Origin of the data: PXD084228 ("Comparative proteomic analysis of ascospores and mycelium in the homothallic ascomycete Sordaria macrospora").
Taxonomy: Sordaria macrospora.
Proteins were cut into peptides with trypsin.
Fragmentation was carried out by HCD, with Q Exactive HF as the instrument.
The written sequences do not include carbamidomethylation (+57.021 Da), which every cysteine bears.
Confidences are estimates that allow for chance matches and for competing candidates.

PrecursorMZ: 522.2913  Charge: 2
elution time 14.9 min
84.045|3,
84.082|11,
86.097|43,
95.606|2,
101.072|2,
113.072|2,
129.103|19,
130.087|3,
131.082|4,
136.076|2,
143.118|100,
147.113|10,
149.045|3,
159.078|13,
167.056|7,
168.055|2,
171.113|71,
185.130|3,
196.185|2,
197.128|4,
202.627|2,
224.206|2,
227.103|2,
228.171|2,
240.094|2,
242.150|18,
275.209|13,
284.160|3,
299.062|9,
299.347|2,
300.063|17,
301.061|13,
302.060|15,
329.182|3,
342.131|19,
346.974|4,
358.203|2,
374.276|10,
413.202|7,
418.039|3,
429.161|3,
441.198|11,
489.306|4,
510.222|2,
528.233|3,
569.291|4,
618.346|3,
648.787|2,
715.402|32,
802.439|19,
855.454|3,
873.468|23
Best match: GLASPEDVKK (very high)
Modifications: none
Residues whose order the peaks leave open: G1-L2
Matched peaks: 84.05 -> Imm-E-H2O | 84.08 -> Imm-K-NH3 | 86.10 -> Imm-L/I | 129.10 -> y1-H2O | 130.09 -> y1-NH3 | 131.08 -> int. AS-CO | 143.12 -> a2 | 147.11 -> y1 | 159.08 -> int. AS | 171.11 -> b2 | 185.13 -> int. LA | 227.10 -> int. PE | 228.17 -> int. VK | 242.15 -> b3 | 275.21 -> y2 | 329.18 -> b4 | 342.13 -> int. PED | 358.20 -> y6++ | 374.28 -> y3 | 429.16 -> int. SPED | 441.20 -> int. PEDV | 489.31 -> y4 | 569.29 -> int. PEDVK | 618.35 -> y5 | 715.40 -> y6 | 802.44 -> y7 | 855.45 -> y8-H2O | 873.47 -> y8